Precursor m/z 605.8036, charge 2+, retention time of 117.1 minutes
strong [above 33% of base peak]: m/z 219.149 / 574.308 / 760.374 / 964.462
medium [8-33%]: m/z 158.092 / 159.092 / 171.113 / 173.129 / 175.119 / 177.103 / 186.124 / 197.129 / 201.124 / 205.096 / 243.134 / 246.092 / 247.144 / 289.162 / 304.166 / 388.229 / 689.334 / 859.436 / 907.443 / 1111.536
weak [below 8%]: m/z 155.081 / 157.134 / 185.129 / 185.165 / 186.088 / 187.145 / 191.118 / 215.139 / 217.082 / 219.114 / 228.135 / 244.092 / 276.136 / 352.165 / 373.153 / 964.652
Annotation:
175.119: y1
289.162: y3
388.229: y4
574.308: y5
689.334: y6
760.374: y7
907.443: y8
964.462: y9
1111.536: y10
247.144: b2
304.166: b3
158.092: y1-NH3
219.149: a2
177.103: int FG-CO
191.118: int FA-CO
205.096: int FG
219.114: int FA
276.136: int GFA
352.165: int FGF
373.153: int ADW
159.092: Imm-W
Top candidate: VFGFADWVGGR (confidence 0.99)
Modifications: none; Mass error: -0.4 ppm; Intensity explained: 82%; Protein: Glucose-6-phosphate isomerase (pgi, Q5LRS9); Residues: 245-255; Species: Ruegeria pomeroyi

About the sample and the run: Species in the dataset: Alteromonas macleodii and Ruegeria pomeroyi DSS-3. Sample details: strain: DSS-3; material: cells; medium: acetate. The protein sample was treated with trypsin for digestion. Tandem mass spectra were obtained on Orbitrap Fusion.